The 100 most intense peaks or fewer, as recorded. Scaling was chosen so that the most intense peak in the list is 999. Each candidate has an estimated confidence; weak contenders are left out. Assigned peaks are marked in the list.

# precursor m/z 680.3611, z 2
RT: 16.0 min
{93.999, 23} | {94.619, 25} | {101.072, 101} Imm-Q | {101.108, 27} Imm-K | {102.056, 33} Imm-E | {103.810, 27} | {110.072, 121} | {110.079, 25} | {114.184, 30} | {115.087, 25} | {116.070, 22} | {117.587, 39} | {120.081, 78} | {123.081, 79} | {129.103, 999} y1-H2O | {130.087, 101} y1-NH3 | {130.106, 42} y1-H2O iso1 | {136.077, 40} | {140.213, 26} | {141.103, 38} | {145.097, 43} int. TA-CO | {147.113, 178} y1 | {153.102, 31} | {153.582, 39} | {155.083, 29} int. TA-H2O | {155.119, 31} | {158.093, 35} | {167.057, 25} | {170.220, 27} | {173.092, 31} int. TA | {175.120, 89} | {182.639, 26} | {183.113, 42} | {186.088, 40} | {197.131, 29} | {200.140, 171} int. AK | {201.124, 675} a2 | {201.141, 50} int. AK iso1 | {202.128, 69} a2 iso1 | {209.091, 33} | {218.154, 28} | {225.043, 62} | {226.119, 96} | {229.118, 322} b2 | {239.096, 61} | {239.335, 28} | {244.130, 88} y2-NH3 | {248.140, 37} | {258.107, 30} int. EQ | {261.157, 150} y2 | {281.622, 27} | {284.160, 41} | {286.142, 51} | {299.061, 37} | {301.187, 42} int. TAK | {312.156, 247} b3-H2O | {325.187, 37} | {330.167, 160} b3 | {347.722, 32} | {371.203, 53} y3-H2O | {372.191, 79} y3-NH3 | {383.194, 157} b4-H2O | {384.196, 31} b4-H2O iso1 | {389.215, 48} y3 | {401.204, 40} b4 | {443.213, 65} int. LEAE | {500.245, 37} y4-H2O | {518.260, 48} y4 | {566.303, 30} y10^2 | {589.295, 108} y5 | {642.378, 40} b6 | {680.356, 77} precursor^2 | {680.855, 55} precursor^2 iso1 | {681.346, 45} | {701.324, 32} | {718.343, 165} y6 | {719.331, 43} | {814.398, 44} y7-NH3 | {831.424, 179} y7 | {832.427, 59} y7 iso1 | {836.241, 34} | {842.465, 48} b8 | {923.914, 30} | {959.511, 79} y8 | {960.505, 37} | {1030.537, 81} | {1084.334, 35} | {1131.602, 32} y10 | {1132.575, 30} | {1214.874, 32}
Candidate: DLTAKLEAEQNK (almost certain)
Modifications: none; Theoretical neutral mass: 1358.7042 Da; Mass error: +2.6 ppm; Share of listed intensity explained: 72%; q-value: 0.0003; Source protein: OmpA-like domain-containing protein (NITMOv2_2507, A0A0K2GD97); Position in protein: 182-193; Species: Nitrospira moscoviensis; Neutral mass: 1358.708 Da; Order not fixed by the main ion series: D1-L2

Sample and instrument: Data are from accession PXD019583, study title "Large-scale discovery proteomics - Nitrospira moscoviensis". Species of origin: Nitrospira moscoviensis. Proteins were proteolysed with trypsin. The data come from Q Exactive.